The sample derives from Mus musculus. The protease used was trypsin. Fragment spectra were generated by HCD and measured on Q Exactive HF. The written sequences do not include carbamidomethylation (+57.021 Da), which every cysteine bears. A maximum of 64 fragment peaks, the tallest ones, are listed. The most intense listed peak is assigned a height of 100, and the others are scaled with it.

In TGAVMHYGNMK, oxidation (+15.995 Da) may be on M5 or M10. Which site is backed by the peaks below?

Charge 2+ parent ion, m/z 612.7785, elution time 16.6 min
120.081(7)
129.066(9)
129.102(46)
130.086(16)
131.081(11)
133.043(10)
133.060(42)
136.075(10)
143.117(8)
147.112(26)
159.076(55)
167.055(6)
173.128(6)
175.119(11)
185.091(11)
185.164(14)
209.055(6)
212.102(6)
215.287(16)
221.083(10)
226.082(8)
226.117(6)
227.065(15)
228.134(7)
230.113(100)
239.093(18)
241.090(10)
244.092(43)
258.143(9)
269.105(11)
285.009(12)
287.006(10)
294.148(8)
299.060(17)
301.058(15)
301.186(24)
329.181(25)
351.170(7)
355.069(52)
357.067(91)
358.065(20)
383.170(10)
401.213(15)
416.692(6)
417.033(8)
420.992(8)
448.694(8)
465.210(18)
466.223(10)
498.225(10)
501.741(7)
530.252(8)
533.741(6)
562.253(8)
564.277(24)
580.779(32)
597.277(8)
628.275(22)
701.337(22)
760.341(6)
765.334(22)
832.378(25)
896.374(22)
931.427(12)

With the modification at M10, the peptide reads TGAVMHYGNM(ox)K. Fits M10, not M5: y4 at 465.210, y5 at 628.275 and y6 at 765.334.

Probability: 99%
Assignments: 230.113 (b3), 159.076 (b2), 129.102 (y1-H2O), 580.779 (precursor-CH4SO^2), 147.112 (y1), 329.181 (b4), 832.378 (y7-CH4SO), 564.277 (y5-CH4SO), 301.186 (a4), 701.337 (y6-CH4SO), 765.334 (y6), 628.275 (y5), 896.374 (y7), 465.210 (y4), 130.086 (y1-NH3), 401.213 (y4-CH4SO), 131.081 (a2), 136.075 (Y immonium), 498.225 (y8^2), 383.170 (y6^2), 466.223 (y8-CH4SO^2), 294.148 (y2), 597.277 (b6), 530.252 (y10-CH4SO^2), 562.253 (y10^2), 448.694 (y7^2), 228.134 (internal GAV), 351.170 (y6-CH4SO^2), 501.741 (y9-CH4SO^2), 416.692 (y7-CH4SO^2), 212.102 (b3-H2O), 760.341 (b7), 533.741 (y9^2)